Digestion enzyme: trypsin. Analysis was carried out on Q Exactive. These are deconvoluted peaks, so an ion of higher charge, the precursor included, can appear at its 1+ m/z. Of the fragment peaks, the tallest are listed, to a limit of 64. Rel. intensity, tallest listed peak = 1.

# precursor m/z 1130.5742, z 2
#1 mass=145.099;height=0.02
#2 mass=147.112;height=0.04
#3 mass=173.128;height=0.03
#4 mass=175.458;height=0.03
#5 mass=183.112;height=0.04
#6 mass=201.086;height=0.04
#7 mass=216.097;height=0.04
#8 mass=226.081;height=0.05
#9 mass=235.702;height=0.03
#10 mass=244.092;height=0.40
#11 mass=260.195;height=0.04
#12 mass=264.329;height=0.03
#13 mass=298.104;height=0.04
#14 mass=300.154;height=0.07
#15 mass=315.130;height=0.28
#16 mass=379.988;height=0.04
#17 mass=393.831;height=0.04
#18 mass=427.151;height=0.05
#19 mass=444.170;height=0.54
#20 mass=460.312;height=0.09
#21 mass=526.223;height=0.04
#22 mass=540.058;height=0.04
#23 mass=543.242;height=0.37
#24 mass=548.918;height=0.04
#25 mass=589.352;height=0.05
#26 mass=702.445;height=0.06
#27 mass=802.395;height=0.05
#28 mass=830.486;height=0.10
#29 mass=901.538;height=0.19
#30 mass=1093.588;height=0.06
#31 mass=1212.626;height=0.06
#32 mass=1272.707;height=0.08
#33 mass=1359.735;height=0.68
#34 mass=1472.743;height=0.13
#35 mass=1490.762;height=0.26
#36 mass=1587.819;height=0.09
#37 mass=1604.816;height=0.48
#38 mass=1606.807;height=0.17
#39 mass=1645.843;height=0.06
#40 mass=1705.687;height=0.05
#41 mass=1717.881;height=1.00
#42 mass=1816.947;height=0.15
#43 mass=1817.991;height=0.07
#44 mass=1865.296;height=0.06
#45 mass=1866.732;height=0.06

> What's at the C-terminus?
K = lysine.

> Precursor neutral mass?
2259.134 Da, the result of (m/z minus 1.00728) times 2.

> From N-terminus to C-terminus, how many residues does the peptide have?
The peptide is 20 residues long.

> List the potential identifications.
* NEAEVINMSEELAQLESILK (prob. 99%)

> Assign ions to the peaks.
{"147.112": "y1", "260.195": "y2", "460.312": "y4", "589.352": "y5", "702.445": "y6", "830.486": "y7", "901.538": "y8", "1272.707": "y11", "1359.735": "y12", "1490.762": "y13", "1604.816": "y14", "1717.881": "y15", "1816.947": "y16", "244.092": "b2", "315.130": "b3", "444.170": "b4", "543.242": "b5", "1472.743": "y13-H2O", "1587.819": "y14-NH3", "226.081": "b2-H2O", "298.104": "b3-NH3", "427.151": "b4-NH3", "526.223": "b5-NH3", "216.097": "a2", "201.086": "int(EA)", "300.154": "int(AEV)"}

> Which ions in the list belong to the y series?
y1, y2, y4, y5, y6, y7, y8, y11, y12, y13, y14, y15 and y16.

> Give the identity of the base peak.
The signal at m/z 1717.881 is annotated y15: the last 15 residues (INMSEELAQLESILK), charge 1+.